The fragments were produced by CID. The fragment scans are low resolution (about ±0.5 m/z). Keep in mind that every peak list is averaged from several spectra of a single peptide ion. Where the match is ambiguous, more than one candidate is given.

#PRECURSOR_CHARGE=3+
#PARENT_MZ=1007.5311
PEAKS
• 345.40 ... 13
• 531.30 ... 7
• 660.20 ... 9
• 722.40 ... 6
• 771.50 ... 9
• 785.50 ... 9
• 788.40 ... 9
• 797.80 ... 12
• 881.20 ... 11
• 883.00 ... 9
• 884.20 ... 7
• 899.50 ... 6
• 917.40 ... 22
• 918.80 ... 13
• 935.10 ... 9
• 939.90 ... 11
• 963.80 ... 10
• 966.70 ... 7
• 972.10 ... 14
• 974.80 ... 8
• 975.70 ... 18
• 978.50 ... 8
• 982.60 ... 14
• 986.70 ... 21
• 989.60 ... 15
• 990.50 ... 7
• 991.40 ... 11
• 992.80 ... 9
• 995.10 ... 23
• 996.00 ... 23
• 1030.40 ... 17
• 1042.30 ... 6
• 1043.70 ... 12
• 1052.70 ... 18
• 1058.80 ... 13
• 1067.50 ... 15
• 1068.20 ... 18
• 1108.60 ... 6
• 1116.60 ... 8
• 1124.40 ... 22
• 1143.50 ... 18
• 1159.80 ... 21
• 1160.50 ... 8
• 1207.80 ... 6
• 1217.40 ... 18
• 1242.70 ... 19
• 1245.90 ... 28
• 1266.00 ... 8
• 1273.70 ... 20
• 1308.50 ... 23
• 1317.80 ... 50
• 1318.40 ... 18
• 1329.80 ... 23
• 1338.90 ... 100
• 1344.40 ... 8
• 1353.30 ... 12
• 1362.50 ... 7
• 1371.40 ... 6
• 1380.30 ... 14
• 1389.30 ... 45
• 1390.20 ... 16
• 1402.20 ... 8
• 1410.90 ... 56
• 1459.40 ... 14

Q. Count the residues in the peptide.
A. 29 residues.

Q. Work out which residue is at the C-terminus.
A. Lysine (K).

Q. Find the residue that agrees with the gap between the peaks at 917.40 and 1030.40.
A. The spacing comes out at 113.00. That corresponds to leucine or isoleucine (L/I), residue mass 113.08.

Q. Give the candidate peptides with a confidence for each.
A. LSDASNDAILAIATAHTLVLLEQEGETPK (near certain, 99%)

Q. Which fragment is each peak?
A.
ion	m/z
b26^2+	1338.90
y27^2+	1410.90
y25^2+	1317.80
b27^2+	1389.30
b24^2+	1245.90
b20^2+	996.00
b26-18^2+	1329.80
y21^2+	1124.40
y8	917.40
y22^2+	1159.80
y11	1242.70
y18^2+	975.70
y10	1143.50
y23^2+	1217.40
b21^2+	1052.70
y9	1030.40
y20^2+	1067.50
b27-18^2+	1380.30
y3	345.40
y17^2+	918.80
y26^2+	1353.30
y14^2+	797.80
b21-18^2+	1043.70
b19^2+	939.90
y6	660.20
y7	788.40
y26-18^2+	1344.40
y5	531.30
y18-18^2+	966.70
y8-18	899.50

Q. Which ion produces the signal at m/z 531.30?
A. The peak at m/z 531.30 comes from y5, that is, the last 5 residues (GETPK), charge 1+.

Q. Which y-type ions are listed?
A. y3, y5, y6, y7, y8, y9, y10, y11, y14, y17, y18, y20, y21, y22, y23, y25, y26 and y27.

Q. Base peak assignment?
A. m/z 1338.90 is identified as b26^2+, representing the first 26 residues (LSDASNDAILAIATAHTLVLLEQEGE), charge 2+.

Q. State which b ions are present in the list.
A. b19, b20, b21, b24, b26 and b27.